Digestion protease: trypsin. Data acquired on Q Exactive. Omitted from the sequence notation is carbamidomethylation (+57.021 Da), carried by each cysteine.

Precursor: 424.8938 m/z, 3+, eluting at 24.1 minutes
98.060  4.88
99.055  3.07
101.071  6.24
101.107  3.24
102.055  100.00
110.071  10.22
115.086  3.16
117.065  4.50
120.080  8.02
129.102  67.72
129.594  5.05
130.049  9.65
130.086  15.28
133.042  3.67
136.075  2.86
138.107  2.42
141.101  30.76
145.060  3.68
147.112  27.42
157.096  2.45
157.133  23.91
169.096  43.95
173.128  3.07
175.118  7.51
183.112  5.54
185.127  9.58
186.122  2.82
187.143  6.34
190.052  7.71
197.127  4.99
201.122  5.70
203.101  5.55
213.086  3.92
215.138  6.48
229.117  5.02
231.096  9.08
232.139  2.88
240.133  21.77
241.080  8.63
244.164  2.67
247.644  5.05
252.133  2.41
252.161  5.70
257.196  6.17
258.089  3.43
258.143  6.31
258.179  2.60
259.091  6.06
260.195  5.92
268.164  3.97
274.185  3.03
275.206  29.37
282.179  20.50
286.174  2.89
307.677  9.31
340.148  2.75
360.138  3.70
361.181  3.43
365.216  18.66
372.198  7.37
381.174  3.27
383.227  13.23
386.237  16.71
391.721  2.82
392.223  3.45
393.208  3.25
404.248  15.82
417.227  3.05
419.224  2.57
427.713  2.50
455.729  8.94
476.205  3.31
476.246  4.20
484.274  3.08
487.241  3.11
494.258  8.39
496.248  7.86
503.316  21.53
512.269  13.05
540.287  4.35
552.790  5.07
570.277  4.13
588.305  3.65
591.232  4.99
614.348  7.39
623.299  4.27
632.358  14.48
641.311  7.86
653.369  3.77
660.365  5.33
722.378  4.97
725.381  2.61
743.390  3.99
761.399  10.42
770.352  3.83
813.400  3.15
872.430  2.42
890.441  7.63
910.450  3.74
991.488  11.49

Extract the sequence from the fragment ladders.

Precursor m/z 424.8938 at 3+ works out to 1271.660 Da neutral mass.

Here is the y series, read from the C-terminus and starting from water plus a proton (19.018):
y1 147.112: +128.094 = K
y2 275.206: +128.094 = K
y3 404.248: +129.042 = E
y4 503.316: +99.068 = V
y5 632.358: +129.042 = E
y6 761.399: +129.041 = E
y7 890.441: +129.042 = E
y8 991.488: +101.047 = T
Last y ion to whole peptide (MH+): 281.18 = a gap (residues unknown)

With a proton (1.007) as the starting point, the b ladder from the N-terminus reads:
b2 169.096: +168.089 = a mass that would fit A + P
b3 282.179: +113.083 = L/I
b4 383.227: +101.048 = T
b5 512.269: +129.042 = E
b6 641.311: +129.042 = E
b7 770.352: +129.041 = E

Together the steps give <gap 168.089>LTEEEVEKK, with each open stretch written as its mass. Each L may be isoleucine.

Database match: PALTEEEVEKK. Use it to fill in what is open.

- PA: calculated 168.090, observed 168.089
Whole peptide: calculated 1271.661 Da, measured 1271.660.

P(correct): 99%
Fragment annotation: 101.11 immonium K; 102.06 immonium E; 129.10 y1-H2O; 129.59 y2-NH3 2+; 130.09 y1-NH3; 138.11 y2 2+; 141.10 a2; 147.11 y1; 157.13 int. AL-CO; 169.10 b2; 185.13 int. AL; 187.14 int. LT-CO; 197.13 int. LT-H2O; 201.12 int. EV-CO; 203.10 int. TE-CO; 213.09 int. TE-H2O; 215.14 int. LT; 229.12 int. EV; 231.10 int. TE; 240.13 int. EK-H2O; 241.08 int. EE-H2O; 252.16 y4 2+; 257.20 y2-H2O; 258.14 int. EK; 258.18 y2-NH3; 259.09 int. EE; 268.16 int. ALT-H2O; 275.21 y2; 282.18 b3; 286.17 int. ALT; 307.68 y5-H2O 2+; 360.14 int. TEE; 365.22 b4-H2O; 372.20 y6-H2O 2+; 383.23 b4; 386.24 y3-H2O; 404.25 y3; 484.27 a5; 487.24 y8-H2O 2+; 494.26 b5-H2O; 496.25 y8 2+; 503.32 y4; 512.27 b5; 552.79 y9 2+; 588.31 y10 2+; 614.35 y5-H2O; 623.30 b6-H2O; 632.36 y5; 641.31 b6; 743.39 y6-H2O; 761.40 y6; 770.35 b7; 872.43 y7-H2O; 890.44 y7; 991.49 y8